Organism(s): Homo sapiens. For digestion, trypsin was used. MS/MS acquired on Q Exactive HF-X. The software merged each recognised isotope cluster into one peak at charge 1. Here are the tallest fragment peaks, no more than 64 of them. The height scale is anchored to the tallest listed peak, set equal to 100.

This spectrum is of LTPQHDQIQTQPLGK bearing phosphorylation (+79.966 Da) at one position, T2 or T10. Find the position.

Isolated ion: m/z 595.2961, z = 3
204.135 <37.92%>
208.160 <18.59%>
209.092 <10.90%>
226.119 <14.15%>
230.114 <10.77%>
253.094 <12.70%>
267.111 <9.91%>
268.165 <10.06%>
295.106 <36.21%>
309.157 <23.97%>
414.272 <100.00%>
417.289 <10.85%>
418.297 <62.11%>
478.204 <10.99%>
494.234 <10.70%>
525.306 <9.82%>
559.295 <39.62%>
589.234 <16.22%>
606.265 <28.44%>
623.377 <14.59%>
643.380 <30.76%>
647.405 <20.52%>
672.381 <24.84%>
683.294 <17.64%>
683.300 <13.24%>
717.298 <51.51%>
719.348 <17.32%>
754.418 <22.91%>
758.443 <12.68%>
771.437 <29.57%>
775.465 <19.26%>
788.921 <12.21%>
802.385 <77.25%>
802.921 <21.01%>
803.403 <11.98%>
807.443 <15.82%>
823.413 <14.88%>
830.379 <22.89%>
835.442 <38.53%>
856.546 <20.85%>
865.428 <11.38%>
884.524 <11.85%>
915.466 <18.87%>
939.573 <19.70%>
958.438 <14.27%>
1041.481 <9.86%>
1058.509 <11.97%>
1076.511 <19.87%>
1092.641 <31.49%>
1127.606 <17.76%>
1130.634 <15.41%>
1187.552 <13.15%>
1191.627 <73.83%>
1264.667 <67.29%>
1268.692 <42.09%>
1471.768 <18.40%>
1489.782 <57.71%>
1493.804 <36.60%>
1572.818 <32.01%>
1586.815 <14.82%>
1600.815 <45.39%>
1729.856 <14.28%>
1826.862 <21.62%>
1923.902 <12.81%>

On the basis of b2 at 295.106, y11 at 1264.667 and y13 at 1489.782, the site that fits is T2, not T10. LT[Phospho]PQHDQIQTQPLGK, modified at T2.

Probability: 99%
Peaks accounted for: 414.27: y4 | 802.39: b7-H3PO4 | 1264.67: y11 | 1489.78: y13 | 559.30: b5-H3PO4 | 204.14: y2 | 295.11: b2 | 1572.82: y14-H3PO4 | 643.38: y6 | 771.44: y7 | 606.27: PQHDQ internal | 754.42: y7-NH3 | 915.47: b8-H3PO4 | 1471.77: y13-H2O | 1127.61: y10 | 719.35: PQHDQI internal | 884.52: y8 | 478.20: PQHD internal | 494.23: HDQI internal | 268.17: PLG internal | 267.11: a2 | 525.31: y5-NH3